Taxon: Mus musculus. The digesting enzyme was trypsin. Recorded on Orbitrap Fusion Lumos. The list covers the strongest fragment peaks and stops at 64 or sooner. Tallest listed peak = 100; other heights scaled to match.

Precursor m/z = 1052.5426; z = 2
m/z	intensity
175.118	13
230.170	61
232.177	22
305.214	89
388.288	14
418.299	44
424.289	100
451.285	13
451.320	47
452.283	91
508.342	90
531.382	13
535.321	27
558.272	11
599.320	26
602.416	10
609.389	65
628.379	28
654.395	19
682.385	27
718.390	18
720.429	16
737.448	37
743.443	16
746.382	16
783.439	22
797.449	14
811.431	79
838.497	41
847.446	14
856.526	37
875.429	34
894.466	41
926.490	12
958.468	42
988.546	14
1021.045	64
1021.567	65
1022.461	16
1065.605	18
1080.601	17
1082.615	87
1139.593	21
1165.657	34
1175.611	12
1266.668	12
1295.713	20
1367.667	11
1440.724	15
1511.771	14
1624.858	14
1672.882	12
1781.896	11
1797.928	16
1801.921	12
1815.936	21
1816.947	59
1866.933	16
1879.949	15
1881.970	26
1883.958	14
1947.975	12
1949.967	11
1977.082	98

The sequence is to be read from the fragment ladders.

With a charge of 2+, the precursor at m/z 1052.5426 amounts to 2103.071 Da as a neutral molecule.

The y ions, taken from the C-terminus, build up from water plus a proton (19.018):
y1 451.320: +432.302 = K(+304.21)
y2 508.342: +57.022 = G
y3 609.389: +101.047 = T
y4 737.448: +128.059 = Q
y5 838.497: +101.049 = T
y7 1082.615: +244.118 = a gap consistent with F + P, or L/I + M
Remainder from the last y ion to MH+: 1021.46 = a gap of unknown composition

b series, read from the N-terminus, beginning at a proton (1.007):
b1 452.283: +451.276 = F with the terminal +304.21
b2 599.320: +147.037 = M(+15.99)
b3 746.382: +147.062 = F
b4 875.429: +129.047 = E
b5 1022.461: +147.032 = M(+15.99)

Together the steps give (+304.21)-FM(+15.99)FEM(+15.99)<244.118>TQTGK(+304.21), with each open stretch written as its mass.

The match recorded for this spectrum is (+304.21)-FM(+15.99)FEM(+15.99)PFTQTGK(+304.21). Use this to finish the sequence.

244.118 Da is PF, whose residues add up to 244.121.
The peptide's calculated mass is 2103.067 Da.

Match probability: 99%
Ion assignments:
305.214  cleaved tag
424.289  a1
451.320  y1
452.283  b1
508.342  y2
535.321  b2-CH4SO
599.320  b2
609.389  y3
682.385  b3-CH4SO
718.390  a3
737.448  y4
746.382  b3
811.431  b4-CH4SO
838.497  y5
875.429  b4
958.468  b5-CH4SO
1022.461  b5
1082.615  y7
1165.657  y8-CH4SO